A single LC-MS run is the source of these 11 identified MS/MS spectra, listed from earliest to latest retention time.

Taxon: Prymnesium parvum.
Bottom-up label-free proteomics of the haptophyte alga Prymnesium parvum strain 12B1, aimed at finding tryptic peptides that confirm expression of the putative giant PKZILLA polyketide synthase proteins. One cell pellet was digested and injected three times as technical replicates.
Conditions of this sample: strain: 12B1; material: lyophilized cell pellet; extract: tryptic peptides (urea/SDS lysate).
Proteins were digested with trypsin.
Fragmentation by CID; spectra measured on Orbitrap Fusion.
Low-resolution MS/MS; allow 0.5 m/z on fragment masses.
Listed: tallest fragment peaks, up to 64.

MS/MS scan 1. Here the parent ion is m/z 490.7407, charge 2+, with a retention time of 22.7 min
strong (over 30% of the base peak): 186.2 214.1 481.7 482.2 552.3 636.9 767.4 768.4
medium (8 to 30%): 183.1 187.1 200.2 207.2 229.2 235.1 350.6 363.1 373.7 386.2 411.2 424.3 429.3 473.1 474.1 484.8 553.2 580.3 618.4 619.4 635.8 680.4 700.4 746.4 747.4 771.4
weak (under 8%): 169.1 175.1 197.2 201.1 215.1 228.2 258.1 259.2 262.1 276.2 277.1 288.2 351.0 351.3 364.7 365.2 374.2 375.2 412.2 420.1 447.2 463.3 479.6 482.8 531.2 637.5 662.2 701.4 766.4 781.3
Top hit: YAQSDQLR
P(correct): 0.95
Intensity explained: 20%; Protein's organism: Prymnesium parvum; Residues whose order the peaks leave open: Y1-A2, D5-Q6
Ion assignments: 481.7 p-H2O^2 | 618.4 y5 | 746.4 y6 | 373.7 y6^2 | 235.1 b2 | 363.1 b3 | 207.2 a2 | 747.4 y6 M+1 | 619.4 y5 M+1 | 531.2 y4 | 175.1 y1 | 288.2 y2

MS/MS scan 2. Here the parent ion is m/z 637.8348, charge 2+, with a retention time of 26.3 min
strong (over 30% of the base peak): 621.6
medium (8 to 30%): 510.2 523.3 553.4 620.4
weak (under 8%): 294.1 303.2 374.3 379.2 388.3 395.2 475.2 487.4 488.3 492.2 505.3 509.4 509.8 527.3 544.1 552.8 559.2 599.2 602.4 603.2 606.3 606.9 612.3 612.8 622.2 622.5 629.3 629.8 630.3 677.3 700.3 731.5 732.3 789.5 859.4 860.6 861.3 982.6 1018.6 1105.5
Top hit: GISGTQEDIAKR
P(correct): 0.90
Intensity explained: 3%; Protein's organism: Prymnesium parvum; Residues whose order the peaks leave open: G1-S3, G4-E7, I9-R12
Ion assignments: 487.4 y4 | 509.4 y9^2 | 602.4 y5

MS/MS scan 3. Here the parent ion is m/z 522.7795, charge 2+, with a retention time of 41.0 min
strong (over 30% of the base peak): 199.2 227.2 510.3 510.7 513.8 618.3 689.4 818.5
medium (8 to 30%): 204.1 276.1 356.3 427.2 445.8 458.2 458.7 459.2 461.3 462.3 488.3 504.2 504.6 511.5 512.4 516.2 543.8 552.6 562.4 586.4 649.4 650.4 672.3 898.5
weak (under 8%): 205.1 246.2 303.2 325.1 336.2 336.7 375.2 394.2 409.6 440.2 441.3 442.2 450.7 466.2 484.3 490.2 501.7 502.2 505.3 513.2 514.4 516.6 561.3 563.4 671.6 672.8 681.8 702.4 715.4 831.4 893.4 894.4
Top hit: LLEAGADVEK
P(correct): 0.99
Intensity explained: 43%; Protein's organism: Prymnesium parvum; Residues whose order the peaks leave open: none
Ion assignments: 818.5 y8 | 513.8 p-H2O^2 | 227.2 b2 | 689.4 y7 | 618.3 y6 | 199.2 a2 | 427.2 b4 | 356.3 b3 | 672.3 y7-NH3 | 898.5 b9 | 276.1 y2 | 375.2 y3 | 561.3 y5 | 490.2 y4 | 484.3 b5

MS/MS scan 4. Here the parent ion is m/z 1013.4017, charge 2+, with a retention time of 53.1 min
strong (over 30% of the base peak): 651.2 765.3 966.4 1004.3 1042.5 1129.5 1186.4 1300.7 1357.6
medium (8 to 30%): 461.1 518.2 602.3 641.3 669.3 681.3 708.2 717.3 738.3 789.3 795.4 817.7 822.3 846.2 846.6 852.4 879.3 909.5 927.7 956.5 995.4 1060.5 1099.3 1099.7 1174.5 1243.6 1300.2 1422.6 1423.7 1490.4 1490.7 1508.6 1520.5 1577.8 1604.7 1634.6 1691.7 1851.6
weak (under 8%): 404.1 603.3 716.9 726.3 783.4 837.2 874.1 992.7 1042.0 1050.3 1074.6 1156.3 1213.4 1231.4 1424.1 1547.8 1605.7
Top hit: GGGYGGGYGGGGYGGGGGYGGGGDR
P(correct): 0.99
Intensity explained: 86%; Protein's organism: Prymnesium parvum; Residues whose order the peaks leave open: G22-D24
Ion assignments: 1357.6 y17 | 966.4 y12 | 651.2 b8-H2O or y16^2 | 1004.3 p-H2O^2 | 765.3 b10-H2O | 1186.4 y14 | 1129.5 y13 | 1300.7 y16 | 1042.5 b13-H2O | 909.5 y11 | 518.2 y6 | 1243.6 y15 | 852.4 y10 | 1851.6 b24 | 1604.7 b21-H2O | 846.2 y21^2 | 1520.5 y18 | 1691.7 y21 | 822.3 b11-H2O | 1634.6 y20 | 1508.6 b19 | 738.3 y8 | 1060.5 b13 | 681.3 y7 | 708.2 b9-H2O | 1174.5 b15 | 795.4 y9 | 669.3 b8 | 641.3 a8 | 461.1 y5 | 956.5 y23^2 | 879.3 b12-H2O | 1577.8 y19 | 1490.7 b19-H2O | 927.7 y22^2 | 1099.3 b14-H2O | 789.3 y19^2 | 1156.3 b15-H2O | 404.1 y4 | 1231.4 b16 | 1547.8 b20-H2O | 1605.7 b21-H2O M+1 | 1213.4 b16-H2O | 783.4 b10 | 726.3 b9

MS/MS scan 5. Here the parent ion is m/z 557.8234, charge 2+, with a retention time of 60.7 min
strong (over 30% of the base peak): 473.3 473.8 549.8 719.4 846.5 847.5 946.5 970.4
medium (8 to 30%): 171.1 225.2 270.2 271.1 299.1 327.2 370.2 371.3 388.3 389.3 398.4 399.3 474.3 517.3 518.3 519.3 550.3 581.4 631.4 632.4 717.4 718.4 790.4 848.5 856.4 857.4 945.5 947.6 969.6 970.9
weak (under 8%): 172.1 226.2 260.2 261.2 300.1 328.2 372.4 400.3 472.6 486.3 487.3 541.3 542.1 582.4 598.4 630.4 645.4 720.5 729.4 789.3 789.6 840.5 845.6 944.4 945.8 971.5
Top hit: AVVGASLEQIK
P(correct): 0.90
Intensity explained: 21%; Protein's organism: Prymnesium parvum; Residues whose order the peaks leave open: A1-V2, I10-K11
Ion assignments: 473.3 y9^2 | 398.4 b5 | 270.2 b3 | 371.3 y3-NH3 | 517.3 y4 | 171.1 b2 | 299.1 a4 | 388.3 y3 | 370.2 y3-H2O or a5 | 327.2 b4 | 717.4 y6 | 845.6 y8 | 260.2 y2 | 630.4 y5 | 598.4 b7 | 944.4 y9 | 372.4 y3-NH3 M+1

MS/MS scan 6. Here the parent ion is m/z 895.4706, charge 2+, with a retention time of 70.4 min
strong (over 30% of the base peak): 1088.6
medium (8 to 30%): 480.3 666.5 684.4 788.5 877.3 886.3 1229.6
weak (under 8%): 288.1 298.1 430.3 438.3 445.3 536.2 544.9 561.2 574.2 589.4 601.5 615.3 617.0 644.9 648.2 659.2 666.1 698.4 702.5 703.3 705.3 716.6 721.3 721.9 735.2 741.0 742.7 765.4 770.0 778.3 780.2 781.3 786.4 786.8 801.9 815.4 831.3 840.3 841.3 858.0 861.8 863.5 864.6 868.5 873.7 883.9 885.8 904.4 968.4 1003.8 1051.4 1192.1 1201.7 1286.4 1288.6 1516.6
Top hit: TLTWSIPSTSGTKPSAR
P(correct): 0.99
Intensity explained: 50%; Protein's organism: Prymnesium parvum; Residues whose order the peaks leave open: T1-L2, T3-W4, P7-S8, T9-G11, T12-K13, P14-R17
Ion assignments: 1088.6 y11 | 788.5 y15^2 | 684.4 b6-H2O | 1201.7 y12 | 1288.6 y13 | 702.5 b6 | 786.4 y8-NH3 | 659.2 y6 | 589.4 b5 | 601.5 y12^2 | 561.2 a5 | 288.1 a3 | 430.3 y4 | 904.4 y9 | 544.9 y11^2 | 698.4 y7-H2O | 868.5 b8-H2O | 703.3 b6 M+1 | 644.9 y13^2 | 298.1 b3-H2O

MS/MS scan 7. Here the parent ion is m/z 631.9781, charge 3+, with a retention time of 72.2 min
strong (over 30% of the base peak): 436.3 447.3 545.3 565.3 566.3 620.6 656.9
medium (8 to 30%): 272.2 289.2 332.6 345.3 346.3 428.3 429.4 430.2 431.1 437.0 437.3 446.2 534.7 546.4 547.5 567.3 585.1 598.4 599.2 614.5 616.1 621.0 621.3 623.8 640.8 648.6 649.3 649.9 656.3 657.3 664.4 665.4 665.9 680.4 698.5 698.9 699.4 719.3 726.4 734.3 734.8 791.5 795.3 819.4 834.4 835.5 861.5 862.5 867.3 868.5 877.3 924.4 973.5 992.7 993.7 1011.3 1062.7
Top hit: AATALAVQSASGDSVEFNR
P(correct): 0.90
Intensity explained: 23%; Protein's organism: Prymnesium parvum; Residues whose order the peaks leave open: A1-L5, S9-S14, N18-R19
Ion assignments: 565.3 y4 | 436.3 y3 | 665.4 b15^2 | 598.4 b7 | 289.2 y2 | 428.3 b5 | 726.4 b8 | 272.2 y2-NH3 | 698.5 y13^2 | 664.4 y5

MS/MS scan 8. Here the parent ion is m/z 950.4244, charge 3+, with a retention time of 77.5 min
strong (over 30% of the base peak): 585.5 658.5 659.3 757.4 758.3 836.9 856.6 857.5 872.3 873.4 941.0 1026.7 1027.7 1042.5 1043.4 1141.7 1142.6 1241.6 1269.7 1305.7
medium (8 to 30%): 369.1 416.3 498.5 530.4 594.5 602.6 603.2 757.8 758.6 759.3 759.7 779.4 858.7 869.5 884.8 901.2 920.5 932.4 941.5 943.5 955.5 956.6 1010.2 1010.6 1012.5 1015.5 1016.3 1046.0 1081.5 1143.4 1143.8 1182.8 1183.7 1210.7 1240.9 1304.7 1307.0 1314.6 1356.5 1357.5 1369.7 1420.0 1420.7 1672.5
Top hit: LSTDAAEAPRPSDGAEAEAEDYEAEVR
P(correct): 0.90
Intensity explained: 18%; Protein's organism: Prymnesium parvum; Residues whose order the peaks leave open: L1-A8, P11-A17, E20-D21, E23-R27
Ion assignments: 856.6 b9 | 857.5 b9 M+1 | 1042.5 b21^2 | 1012.5 b10 | 1081.5 y9 or y20^2 | 1010.6 y8 | 1046.0 y19^2 | 1210.7 y10 | 603.2 y5 | 884.8 b18^2 | 920.5 b19^2

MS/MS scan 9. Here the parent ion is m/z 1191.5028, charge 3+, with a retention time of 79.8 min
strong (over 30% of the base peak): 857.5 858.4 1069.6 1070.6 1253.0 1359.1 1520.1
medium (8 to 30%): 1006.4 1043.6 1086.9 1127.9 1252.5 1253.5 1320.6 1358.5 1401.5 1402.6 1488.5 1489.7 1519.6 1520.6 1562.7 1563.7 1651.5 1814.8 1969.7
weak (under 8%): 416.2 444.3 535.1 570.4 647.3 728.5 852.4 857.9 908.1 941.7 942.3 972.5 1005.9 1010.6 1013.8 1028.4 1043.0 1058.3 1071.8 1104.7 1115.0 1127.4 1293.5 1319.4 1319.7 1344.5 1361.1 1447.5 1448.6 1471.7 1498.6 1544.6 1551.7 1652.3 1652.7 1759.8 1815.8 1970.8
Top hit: TC(cam)C(cam)IPGYHC(cam)AVKDPVYYSGC(cam)DPDPIC(cam)TNPR
P(correct): 0.90
Intensity explained: 62%; Protein's organism: Prymnesium parvum; Residues whose order the peaks leave open: T1-C2, C3-I4, P5-Y7, H8-V11, P14-V15, C20-D21, P24-I25, C26-R30
Ion assignments: 1069.6 y9 | 857.5 y7 | 1520.1 y26^2 | 1070.6 y9 M+1 | 1252.5 b21^2 | 1562.7 b13 | 1651.5 y14 or b28^2 | 1488.5 y13 | 1563.7 b13 M+1 | 1401.5 y12 | 1489.7 y13 M+1 | 1402.6 y12 M+1 | 1358.5 b23^2 | 1814.8 y15 | 1086.9 b18^2 | 647.3 y5 | 1815.8 y15 M+1 | 1043.0 b17^2 | 1319.7 b11 | 1344.5 y11 | 1005.9 y17^2 | 1361.1 y23^2 | 1127.4 y19^2 | 1544.6 b13-H2O | 972.5 y8 | 1013.8 y26^3 | 535.1 b4 | 852.4 b7 | 1447.5 b12 | 1104.7 y28^3 | 1115.0 b19^2

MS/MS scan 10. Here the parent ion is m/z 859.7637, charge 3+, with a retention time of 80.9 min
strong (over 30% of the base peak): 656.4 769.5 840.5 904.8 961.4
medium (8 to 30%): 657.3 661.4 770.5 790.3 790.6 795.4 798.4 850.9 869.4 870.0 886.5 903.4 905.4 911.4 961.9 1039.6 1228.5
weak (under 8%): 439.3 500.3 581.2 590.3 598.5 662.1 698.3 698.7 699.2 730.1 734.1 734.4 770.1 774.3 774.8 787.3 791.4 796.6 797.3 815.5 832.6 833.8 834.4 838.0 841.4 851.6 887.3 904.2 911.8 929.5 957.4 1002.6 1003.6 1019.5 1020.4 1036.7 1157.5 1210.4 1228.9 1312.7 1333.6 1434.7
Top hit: SAEGGADAAGVAEAAPAAAGAAALPAAGAAAK
P(correct): 0.90
Intensity explained: 58%; Protein's organism: Prymnesium parvum; Residues whose order the peaks leave open: S1-G10, E13-A14, P16-A18, P25-K32
Ion assignments: 656.4 y8 | 961.4 b24^2 | 769.5 y9 | 904.8 b23^2 | 840.5 y10 | 869.4 b22^2 | 886.5 b11 | 911.4 y11 | 1228.5 b15 | 657.3 y8 M+1 | 798.4 b20^2 | 1039.6 y13 | 1157.5 b14 | 841.4 y10 M+1 | 770.1 b19^2 | 957.4 b12 | 887.3 b11 M+1 | 787.3 b10 | 734.4 b18^2

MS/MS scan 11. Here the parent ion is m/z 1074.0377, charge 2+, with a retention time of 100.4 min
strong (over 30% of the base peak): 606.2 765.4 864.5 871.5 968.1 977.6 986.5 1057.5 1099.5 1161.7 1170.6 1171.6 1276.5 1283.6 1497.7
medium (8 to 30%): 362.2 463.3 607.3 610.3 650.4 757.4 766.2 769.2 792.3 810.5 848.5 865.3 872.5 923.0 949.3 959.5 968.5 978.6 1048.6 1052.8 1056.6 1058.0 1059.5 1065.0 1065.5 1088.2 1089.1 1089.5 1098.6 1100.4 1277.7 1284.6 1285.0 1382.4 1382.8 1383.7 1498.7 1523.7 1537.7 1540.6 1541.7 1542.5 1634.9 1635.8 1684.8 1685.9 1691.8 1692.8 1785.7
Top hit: LVNEGHDVIALDNFFTSQK
P(correct): 0.99
Intensity explained: 65%; Protein's organism: Prymnesium parvum; Residues whose order the peaks leave open: L1-V2, N3-E4, S17-K19
Ion assignments: 1170.6 y10 | 977.6 b9 | 864.5 b8 | 1283.6 y11 | 871.5 y7 | 1099.5 y9 | 986.5 y8 | 968.1 y17^2 | 1171.6 y10 M+1 | 765.4 b7 | 1161.7 b11 | 1497.7 y13 | 1048.6 b10 | 1382.8 y12 | 1498.7 y13 M+1 | 978.6 b9 M+1 | 1684.8 b15 | 1383.7 y12 M+1 | 1284.6 y11 M+1 | 872.5 y7 M+1 | 610.3 y5 | 1685.9 b15 M+1 | 1537.7 b14 | 757.4 y6 | 1100.4 y9 M+1 | 1692.8 y15 M+1 | 1691.8 y15 | 362.2 y3 | 463.3 y4 | 865.3 b8 M+1 | 1065.0 p-H2O^2 | 1634.9 y14 | 650.4 b6